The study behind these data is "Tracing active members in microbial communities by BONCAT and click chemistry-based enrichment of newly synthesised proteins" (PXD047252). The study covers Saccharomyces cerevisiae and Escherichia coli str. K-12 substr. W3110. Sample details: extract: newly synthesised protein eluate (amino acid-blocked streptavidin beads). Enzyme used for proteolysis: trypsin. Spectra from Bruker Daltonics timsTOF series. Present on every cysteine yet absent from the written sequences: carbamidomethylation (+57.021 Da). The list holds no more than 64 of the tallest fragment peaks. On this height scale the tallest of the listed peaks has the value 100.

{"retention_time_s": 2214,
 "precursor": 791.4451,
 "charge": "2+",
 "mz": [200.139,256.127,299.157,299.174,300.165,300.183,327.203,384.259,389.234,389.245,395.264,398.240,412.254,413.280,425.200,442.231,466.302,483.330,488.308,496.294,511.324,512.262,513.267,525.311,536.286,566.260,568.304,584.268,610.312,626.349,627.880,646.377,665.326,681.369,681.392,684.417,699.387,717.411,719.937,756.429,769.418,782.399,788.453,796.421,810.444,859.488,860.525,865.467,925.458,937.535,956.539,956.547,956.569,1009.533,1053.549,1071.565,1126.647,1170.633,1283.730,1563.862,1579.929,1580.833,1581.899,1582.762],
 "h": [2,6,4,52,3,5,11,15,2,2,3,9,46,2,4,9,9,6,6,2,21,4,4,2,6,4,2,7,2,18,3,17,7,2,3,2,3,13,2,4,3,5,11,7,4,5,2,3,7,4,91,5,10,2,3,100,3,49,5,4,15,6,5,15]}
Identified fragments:
681.369	y6
1071.565	y9 +YNL
536.286	y9^2
1170.633	y10 +V
1283.730	y11 +I
699.387	y12^2 +N
299.174	b3 +ALN
412.254	b4 +I
511.324	b5 +V
1053.549	y9-18
483.330	a5
327.203	internal-NIV
Likeliest peptide: ALNIVYNLSGSFKR 0.45 or ALINVYNLSGSFKR 0.25
Two adjacent residues could be the other way round.
Neutral mass: 1580.876 Da